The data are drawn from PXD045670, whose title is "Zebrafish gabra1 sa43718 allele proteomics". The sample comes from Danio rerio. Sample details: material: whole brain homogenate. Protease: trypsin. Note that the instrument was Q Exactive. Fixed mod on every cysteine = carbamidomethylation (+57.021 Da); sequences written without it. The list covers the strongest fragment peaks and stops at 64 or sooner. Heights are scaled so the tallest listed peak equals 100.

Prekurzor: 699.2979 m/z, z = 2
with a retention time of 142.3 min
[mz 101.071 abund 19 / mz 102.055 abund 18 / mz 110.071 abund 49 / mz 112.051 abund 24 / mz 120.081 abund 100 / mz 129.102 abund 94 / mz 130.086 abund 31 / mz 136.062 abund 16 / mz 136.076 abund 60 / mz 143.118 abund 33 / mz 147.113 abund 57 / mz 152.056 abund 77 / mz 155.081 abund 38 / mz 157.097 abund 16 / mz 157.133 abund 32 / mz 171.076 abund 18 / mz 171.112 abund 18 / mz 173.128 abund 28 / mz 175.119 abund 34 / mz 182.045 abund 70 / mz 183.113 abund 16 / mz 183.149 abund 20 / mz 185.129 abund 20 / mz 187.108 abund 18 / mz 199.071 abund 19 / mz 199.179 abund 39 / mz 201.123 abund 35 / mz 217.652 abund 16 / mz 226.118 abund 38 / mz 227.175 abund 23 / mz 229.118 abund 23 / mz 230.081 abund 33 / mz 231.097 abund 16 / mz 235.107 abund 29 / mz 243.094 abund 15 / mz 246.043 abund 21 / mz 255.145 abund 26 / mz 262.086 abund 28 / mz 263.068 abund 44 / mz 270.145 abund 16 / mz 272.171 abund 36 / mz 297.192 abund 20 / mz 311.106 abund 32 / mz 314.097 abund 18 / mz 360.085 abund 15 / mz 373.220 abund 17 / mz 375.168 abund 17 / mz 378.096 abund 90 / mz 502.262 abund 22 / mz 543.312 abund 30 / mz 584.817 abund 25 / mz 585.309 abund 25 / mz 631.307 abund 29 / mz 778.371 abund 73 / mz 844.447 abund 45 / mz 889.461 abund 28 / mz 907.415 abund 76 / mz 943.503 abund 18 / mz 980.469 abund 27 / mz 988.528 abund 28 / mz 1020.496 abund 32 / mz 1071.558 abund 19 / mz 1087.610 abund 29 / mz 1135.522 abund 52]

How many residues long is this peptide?
11 residues in total.

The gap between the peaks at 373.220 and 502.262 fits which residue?
That is a gap of 129.042, so it matches glutamate (E) (residue mass 129.043).

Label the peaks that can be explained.
175.119 = y1, 272.171 = y2, 373.220 = y3, 502.262 = y4, 631.307 = y5, 778.371 = y6, 907.415 = y7, 1020.496 = y8, 1135.522 = y9, 263.068 = b2, 378.096 = b3, 255.145 = y2-NH3, 199.071 = b2-CH4SO, 314.097 = b3-CH4SO, 360.085 = b3-H2O, 102.055 = immonium E, 120.081 = immonium F

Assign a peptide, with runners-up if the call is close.
DM[Oxidation]DLEFEETPR
Confidence: 99%

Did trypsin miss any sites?
Count: 0.

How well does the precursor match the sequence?
Taking 699.2981 as the calculated m/z, the error equals -0.3 ppm.

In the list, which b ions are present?
b2 and b3.